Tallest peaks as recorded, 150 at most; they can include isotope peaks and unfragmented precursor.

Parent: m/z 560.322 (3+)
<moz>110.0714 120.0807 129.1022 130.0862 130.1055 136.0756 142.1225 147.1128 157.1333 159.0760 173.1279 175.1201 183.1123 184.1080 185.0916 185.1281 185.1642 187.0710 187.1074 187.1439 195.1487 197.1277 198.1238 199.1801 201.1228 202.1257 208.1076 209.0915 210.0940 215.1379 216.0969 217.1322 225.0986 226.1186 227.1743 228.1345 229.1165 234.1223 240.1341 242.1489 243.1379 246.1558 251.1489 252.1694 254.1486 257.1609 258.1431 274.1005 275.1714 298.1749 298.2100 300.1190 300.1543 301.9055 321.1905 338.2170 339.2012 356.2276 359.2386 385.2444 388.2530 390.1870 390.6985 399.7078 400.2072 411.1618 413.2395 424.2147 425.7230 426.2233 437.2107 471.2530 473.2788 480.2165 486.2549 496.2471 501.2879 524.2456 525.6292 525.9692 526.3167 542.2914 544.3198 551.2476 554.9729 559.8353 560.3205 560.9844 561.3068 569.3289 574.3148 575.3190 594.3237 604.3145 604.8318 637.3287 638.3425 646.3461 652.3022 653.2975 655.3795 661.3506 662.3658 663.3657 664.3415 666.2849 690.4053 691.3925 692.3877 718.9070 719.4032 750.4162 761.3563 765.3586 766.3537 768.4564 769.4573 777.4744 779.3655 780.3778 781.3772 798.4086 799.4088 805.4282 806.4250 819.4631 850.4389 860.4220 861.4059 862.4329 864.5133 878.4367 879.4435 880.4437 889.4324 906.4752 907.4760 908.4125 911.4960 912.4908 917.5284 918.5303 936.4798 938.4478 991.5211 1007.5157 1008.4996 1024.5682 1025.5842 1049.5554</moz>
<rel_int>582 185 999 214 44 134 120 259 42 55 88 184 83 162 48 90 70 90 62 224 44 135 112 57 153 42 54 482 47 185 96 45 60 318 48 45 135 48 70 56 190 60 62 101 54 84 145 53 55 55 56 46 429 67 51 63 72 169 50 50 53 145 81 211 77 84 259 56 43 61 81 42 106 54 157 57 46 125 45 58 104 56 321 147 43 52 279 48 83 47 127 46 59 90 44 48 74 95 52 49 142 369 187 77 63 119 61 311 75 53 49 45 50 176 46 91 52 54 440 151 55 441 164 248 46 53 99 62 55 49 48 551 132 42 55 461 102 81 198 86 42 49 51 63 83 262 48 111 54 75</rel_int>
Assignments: y1 = 147.11, y2 = 275.17, y3 = 388.25, y5 = 574.31, y6 = 661.35, y7 = 798.41, y7++ = 399.71, y8 = 911.50, y9 = 1024.57, y10++ = 569.33, y12++ = 662.37, y13++ = 718.91, b3 = 356.23, b4 = 471.25, b5 = 542.29, b6 = 655.38, b7 = 768.46, b12++ = 646.35, y1-H2O = 129.10, y1-NH3 = 130.09, y2-H2O = 257.16, y2-NH3 = 258.14, y7-H2O++ = 390.70, b2-NH3 = 226.12, b3-H2O = 338.22, b3-NH3 = 339.20, b6-NH3 = 638.34, b8-NH3 = 864.51, b9-NH3++ = 501.29, b10-H2O++ = 544.32, precursor+++ = 560.32, internal SGE = 274.10, internal ALL = 298.21, internal LDA = 300.15, internal HSGE = 411.16, internal LDAL = 413.24, immonium H = 110.07, y1-H2O isotope = 130.11, y7++ isotope = 400.21, y5 isotope = 575.32, y13++ isotope = 719.40, b7 isotope = 769.46, y7 isotope = 799.41
Proposed peptide: NKLDALLIHSGELQK - 0.99
Modifications: none; Calculated monoisotopic mass: 1677.9414 Da; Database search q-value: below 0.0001; Measured neutral mass: 1677.944 Da; Residues whose order the peaks leave open: N1-K2, G11-E12

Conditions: The peptides result from digestion with trypsin. Mass spectrometer: Q Exactive. Fragmentation method: HCD.